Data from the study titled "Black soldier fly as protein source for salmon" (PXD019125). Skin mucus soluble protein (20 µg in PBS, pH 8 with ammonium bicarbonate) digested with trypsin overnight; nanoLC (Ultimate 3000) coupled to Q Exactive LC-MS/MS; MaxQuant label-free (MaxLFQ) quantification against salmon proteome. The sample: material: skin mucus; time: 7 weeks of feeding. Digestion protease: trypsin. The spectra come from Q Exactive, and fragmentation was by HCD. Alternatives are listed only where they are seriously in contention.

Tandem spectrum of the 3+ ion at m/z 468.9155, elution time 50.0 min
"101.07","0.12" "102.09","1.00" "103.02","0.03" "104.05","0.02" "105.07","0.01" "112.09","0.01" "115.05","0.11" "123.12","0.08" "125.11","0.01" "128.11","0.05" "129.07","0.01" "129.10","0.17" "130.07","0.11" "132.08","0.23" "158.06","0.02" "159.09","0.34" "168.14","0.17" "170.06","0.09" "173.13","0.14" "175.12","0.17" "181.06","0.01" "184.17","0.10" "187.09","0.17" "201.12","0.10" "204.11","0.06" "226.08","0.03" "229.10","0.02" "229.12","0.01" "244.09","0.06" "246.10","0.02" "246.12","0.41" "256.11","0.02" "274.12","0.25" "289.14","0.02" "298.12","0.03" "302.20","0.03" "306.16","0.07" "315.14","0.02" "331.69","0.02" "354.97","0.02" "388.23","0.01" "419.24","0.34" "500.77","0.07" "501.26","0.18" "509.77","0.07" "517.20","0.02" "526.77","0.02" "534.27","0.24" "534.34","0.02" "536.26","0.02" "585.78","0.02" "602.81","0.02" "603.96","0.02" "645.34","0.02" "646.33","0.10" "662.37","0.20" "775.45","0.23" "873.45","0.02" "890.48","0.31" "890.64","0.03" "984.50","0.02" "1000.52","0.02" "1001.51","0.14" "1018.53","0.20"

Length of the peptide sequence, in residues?
It contains 11 residues.

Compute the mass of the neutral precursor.
1403.725 Da, from (m/z − 1.00728) × 3.

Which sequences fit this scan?
ISWQDLKDLMR, probability 99%

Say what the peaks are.
imm. Q 101.07 | imm. M 104.05 | imm. R-NH3 112.09 | imm. W 159.09 | a2+ 173.13 | y1+ 175.12 | b2+ 201.12 | int DL 229.12 | int QD 244.09 | int SW-CO 246.12 | int SW-H2O 256.11 | int SW 274.12 | y2-NH3+ 289.14 | y2+ 306.16 | int WQ 315.14 | y5++ 331.69 | y6++ 388.23 | y3+ 419.24 | y8-H2O++ 500.77 | y8-NH3++ 501.26 | y8++ 509.77 | int SWQD 517.20 | y4+ 534.27 | y9++ 602.81 | y5-NH3+ 645.34 | y10++ 646.33 | y5+ 662.37 | y6+ 775.45 | y7-NH3+ 873.45 | y7+ 890.48 | y8-H2O+ 1000.52 | y8-NH3+ 1001.51 | y8+ 1018.53

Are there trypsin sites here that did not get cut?
The count is 1, after K7.

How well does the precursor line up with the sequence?
Referenced to the computed m/z of 468.9150, the error is +1.1 ppm.

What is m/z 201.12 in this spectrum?
The ion b2+ accounts for m/z 201.12: the first 2 residues (IS), charge 1+.